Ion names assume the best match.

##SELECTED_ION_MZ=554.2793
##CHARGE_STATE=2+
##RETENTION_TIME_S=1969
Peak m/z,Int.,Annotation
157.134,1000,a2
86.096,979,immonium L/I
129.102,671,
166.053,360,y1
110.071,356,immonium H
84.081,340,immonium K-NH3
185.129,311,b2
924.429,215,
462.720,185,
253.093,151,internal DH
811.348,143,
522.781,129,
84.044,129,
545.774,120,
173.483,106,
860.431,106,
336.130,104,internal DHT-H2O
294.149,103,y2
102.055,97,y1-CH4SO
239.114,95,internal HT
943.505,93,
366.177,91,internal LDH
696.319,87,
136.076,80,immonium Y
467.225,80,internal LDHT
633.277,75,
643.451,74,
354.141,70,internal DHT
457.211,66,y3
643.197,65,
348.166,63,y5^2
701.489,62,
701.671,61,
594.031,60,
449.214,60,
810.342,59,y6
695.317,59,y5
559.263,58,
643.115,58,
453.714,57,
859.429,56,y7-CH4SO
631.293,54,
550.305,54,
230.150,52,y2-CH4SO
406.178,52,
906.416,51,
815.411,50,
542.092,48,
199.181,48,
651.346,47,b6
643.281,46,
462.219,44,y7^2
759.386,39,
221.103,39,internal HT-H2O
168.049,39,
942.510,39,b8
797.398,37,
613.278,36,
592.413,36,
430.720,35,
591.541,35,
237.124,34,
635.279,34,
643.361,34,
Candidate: AILDHTYKM[Oxidation]
Certainty: 0.99
Close rivals: none found
Modified residues: oxidation on M9
Monoisotopic mass: 1106.5430 Da
Precursor error: +0.9 ppm
Share of listed intensity explained: 58%
Bonds covered: 6 of 8
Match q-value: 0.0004
Protein match: Actin-like protein 6A (ACTL6A, O96019)
Residues: 101-109
Protein's organism: Homo sapiens
Order not shown by the fragments: A1-I2, H5-T6

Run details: The biological material was derived from Homo sapiens. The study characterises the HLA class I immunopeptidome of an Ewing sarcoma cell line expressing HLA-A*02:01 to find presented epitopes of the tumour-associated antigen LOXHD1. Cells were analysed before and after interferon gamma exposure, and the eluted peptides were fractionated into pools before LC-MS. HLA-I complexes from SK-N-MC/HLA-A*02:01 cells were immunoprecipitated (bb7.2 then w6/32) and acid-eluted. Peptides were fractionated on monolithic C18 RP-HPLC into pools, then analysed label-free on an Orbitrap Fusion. Peptides analyzed as is, no protease digest. Fragmentation by HCD; spectra measured on Orbitrap Fusion.